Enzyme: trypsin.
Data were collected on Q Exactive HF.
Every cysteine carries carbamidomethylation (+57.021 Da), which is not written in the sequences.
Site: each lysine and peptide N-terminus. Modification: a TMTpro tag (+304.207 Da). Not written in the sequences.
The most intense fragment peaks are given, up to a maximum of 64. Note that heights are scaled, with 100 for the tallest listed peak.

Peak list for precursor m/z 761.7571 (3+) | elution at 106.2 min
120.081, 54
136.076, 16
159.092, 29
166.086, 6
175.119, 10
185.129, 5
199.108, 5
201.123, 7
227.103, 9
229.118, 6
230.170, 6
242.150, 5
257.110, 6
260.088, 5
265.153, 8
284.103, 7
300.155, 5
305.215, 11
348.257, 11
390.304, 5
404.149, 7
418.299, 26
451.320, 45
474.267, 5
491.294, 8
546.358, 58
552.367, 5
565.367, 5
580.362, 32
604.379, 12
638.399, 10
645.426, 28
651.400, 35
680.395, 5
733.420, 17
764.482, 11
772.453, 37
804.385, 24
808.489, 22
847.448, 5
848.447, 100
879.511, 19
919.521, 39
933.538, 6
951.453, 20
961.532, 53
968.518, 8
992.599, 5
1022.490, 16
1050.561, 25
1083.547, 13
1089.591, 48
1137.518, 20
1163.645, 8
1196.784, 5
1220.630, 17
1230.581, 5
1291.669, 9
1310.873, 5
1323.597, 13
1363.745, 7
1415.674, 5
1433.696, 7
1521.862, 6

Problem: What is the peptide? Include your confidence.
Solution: WLEDIQMAIDLAEK
Estimated confidence: 99%

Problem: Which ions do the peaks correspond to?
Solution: 451.32 -> y1, 580.36 -> y2, 651.40 -> y3, 764.48 -> y4, 879.51 -> y5, 992.60 -> y6, 491.29 -> b1, 604.38 -> b2, 733.42 -> b3, 848.45 -> b4, 961.53 -> b5, 1089.59 -> b6, 1220.63 -> b7, 1291.67 -> b8, 933.54 -> a5, 185.13 -> int(AI), 201.12 -> int(DI-28), 229.12 -> int(DI), 242.15 -> int(IQ), 300.16 -> int(AID), 159.09 -> W immonium, 305.22 -> whole tag

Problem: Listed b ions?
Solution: b1, b2, b3, b4, b5, b6, b7 and b8.

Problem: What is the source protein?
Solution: FERM, ARHGEF and pleckstrin domain-containing protein 1 (Farp1, F1LYQ8), residues 851 to 864.